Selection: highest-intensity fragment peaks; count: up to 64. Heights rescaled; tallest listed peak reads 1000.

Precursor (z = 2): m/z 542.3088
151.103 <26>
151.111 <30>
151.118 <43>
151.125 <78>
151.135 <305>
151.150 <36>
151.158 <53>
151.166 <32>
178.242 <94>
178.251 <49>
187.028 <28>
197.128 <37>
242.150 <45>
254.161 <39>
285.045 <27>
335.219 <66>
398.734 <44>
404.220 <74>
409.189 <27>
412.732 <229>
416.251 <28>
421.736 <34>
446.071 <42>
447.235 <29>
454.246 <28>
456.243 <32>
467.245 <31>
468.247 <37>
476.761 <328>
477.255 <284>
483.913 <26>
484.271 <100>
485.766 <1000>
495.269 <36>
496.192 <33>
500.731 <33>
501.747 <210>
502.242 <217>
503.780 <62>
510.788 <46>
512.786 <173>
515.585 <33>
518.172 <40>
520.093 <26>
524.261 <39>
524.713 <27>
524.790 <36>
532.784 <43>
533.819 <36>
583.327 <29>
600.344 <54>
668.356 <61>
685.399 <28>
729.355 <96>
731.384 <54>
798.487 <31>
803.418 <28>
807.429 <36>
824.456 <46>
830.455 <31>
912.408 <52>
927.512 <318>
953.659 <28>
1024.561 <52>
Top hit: RPVMPSRQI, probability 0.99
Modifications: none
Formula: C46H82N16O12S
Monoisotopic mass: 1082.6019 Da
Error: +1.1 ppm
Matched intensity: 29%
Residues the ladder does not order: P5-S6
Annotated peaks: y2-H2O (242.150), b2 (254.161), b3-H2O (335.219), b7-NH3²⁺ (404.220), b7²⁺ (412.732), b4-NH3 (467.245), b8-NH3²⁺ (468.247), b8²⁺ (476.761), b4 (484.271), y5 (600.344), b6 (668.356), y6 (731.384), b7-NH3 (807.429), b7 (824.456), y7 (830.455), y8 (927.512)

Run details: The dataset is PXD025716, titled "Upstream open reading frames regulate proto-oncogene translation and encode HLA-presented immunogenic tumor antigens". Material from Homo sapiens was analysed. HLA class I immunoaffinity purification with pan-HLA antibody W6/32 from CD34-enriched progenitor cells; peptides separated on 25 cm PepMap nano-LC column, 90 min gradient, Orbitrap Fusion Lumos, data-dependent top-speed CID, m/z 400–650. Experimental condition: material: CD34-enriched hematopoietic progenitor cells from mobilized blood; clinical group: benign (no hematological malignancy); extract: HLA class I peptides (W6/32 immunoaffinity); method: nano-LC-MS/MS, Orbitrap Fusion Lumos, CID, positive. The workflow contained no protease digestion step. Fragmentation | CID.